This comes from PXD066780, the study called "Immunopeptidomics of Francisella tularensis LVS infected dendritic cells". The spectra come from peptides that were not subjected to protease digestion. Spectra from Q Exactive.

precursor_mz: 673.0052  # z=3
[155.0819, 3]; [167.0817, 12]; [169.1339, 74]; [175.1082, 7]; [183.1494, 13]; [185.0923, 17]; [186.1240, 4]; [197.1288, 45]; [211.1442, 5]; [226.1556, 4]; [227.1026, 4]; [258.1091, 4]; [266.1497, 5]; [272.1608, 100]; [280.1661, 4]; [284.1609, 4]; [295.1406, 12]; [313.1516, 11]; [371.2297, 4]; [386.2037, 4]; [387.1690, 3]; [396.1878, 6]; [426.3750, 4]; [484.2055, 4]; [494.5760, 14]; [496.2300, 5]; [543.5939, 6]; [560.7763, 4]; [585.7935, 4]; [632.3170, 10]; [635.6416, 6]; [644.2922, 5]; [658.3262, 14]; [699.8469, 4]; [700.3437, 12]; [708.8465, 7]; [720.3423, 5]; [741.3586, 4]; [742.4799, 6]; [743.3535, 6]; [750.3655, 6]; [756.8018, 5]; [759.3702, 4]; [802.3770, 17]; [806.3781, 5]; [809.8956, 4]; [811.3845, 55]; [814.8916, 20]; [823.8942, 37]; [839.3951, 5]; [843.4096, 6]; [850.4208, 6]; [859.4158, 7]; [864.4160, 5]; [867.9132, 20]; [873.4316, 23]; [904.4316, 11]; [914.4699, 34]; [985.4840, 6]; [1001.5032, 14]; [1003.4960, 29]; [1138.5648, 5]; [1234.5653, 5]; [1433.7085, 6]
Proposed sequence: GEGKGPGHSPVPSQTTEVPVG (0.90)
Calculated mass: 2015.9912 Da | Precursor mass error: +1.3 ppm | Explained intensity: 41% | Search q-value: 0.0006 | Protein: Interleukin-4 receptor subunit alpha (Il4r, P16382) | Residues: 783-803
Peak labels:
mz,ion
175.1082,y2
272.1608,y3
371.2297,y4
720.3423,b8
904.4316,b10
1003.4960,b11
658.3262,b14^2+
708.8465,b15^2+
759.3702,b16^2+
823.8942,b17^2+
873.4316,b18^2+
985.4840,b11-H2O
699.8469,b15-H2O^2+
700.3437,b15-NH3^2+
750.3655,b16-H2O^2+
814.8916,b17-H2O^2+
864.4160,b18-H2O^2+
266.1497,int. SPV-H2O
284.1609,int. SPV
295.1406,int. PSQ-H2O
313.1516,int. PSQ
644.2922,int. PSQTTE